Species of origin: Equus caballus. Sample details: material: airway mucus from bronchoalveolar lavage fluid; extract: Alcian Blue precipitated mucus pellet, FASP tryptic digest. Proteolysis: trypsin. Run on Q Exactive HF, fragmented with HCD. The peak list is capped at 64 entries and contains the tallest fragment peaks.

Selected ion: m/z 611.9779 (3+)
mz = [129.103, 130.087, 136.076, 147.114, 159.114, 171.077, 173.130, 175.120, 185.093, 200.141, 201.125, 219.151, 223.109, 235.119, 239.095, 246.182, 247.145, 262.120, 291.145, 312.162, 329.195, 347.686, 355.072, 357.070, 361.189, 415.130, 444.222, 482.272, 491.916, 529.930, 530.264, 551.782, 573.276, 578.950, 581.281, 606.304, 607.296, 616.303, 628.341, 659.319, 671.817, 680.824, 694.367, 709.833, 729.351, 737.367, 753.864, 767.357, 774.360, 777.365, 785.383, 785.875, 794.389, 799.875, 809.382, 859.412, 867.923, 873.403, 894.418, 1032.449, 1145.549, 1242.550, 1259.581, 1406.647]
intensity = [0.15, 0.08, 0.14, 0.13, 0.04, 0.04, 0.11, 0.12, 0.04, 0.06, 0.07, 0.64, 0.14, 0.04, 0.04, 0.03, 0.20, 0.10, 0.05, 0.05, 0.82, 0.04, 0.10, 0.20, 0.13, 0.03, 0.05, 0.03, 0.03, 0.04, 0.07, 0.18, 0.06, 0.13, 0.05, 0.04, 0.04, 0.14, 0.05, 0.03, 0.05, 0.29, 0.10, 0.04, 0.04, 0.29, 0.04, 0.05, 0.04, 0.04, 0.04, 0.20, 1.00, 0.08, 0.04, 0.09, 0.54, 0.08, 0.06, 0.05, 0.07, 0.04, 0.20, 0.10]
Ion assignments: 175.120 (y1) | 329.195 (y3) | 444.222 (y4) | 581.281 (y5) | 291.145 (y5(2+)) | 694.367 (y6) | 347.686 (y6(2+)) | 551.782 (y9(2+)) | 616.303 (y10(2+)) | 680.824 (y11(2+)) | 737.367 (y12(2+)) | 491.916 (y12(3+)) | 794.389 (y13(2+)) | 529.930 (y13(3+)) | 867.923 (y14(2+)) | 578.950 (y14(3+)) | 247.145 (b2) | 361.189 (b3) | 607.296 (y10-18(2+)) | 671.817 (y11-18(2+)) | 785.383 (y13-18(2+)) | 785.875 (y13-17(2+)) | 859.412 (y14-17(2+)) | 219.151 (a2) | 606.304 (precursor-17(3+)) | 262.120 (internal FN) | 530.264 (y13(3+) M+1)
Peptide: VFNLEEHRN[Deamidated]IHDGPR (prob. 99%)
PTMs: deamidation on N9; Mass error: +10.9 ppm; Share of listed intensity explained: 68%; Cleavages seen: 11 of 14; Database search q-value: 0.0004; From protein: Histidine-rich glycoprotein (hrg, A0A915VF08); Location: 246-260; Measured neutral mass: 1832.912 Da; Residues whose order the peaks leave open: H7-N9, G13-P14